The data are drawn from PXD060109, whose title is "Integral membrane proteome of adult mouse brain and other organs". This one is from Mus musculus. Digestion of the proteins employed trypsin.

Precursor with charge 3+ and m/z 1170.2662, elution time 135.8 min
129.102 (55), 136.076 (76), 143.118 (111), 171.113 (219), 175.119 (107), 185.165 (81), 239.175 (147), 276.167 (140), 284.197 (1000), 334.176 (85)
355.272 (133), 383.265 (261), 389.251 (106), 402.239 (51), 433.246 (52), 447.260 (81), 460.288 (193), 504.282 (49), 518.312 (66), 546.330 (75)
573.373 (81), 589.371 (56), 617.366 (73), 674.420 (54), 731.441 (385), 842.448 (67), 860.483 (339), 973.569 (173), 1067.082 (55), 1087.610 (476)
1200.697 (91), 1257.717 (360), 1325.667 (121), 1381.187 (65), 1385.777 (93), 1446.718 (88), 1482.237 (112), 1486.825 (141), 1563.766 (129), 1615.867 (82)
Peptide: GLLVYANQGSEEDFKELETQGINLEGTIALTR [almost certain]
Modifications: none
Elemental formula: C153H246N40O54
Theoretical neutral mass: 3507.7733 Da
Precursor mass error: +1.0 ppm
Bond coverage: 22 of 31
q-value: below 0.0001
Protein's organism: Mus musculus
Order not shown by the fragments: G1-L2, N7-Q8, G9-D13, F14-L17
Peak identities:
175.119,y1
276.167,y2
389.251,y3
460.288,y4
573.373,y5
674.420,y6
731.441,y7
860.483,y8
973.569,y9
1087.610,y10
1200.697,y11
1257.717,y12
1385.777,y13
1486.825,y14
1615.867,y15
1067.082,y19(2+)
1325.667,y24(2+)
1446.718,y26(2+)
1482.237,y27(2+)
1563.766,y28(2+)
171.113,b2
284.197,b3
383.265,b4
546.330,b5
617.366,b6
842.448,b8-17
143.118,a2
355.272,a4
589.371,a6
334.176,internal VYA
447.260,internal LVYA
136.076,immonium Y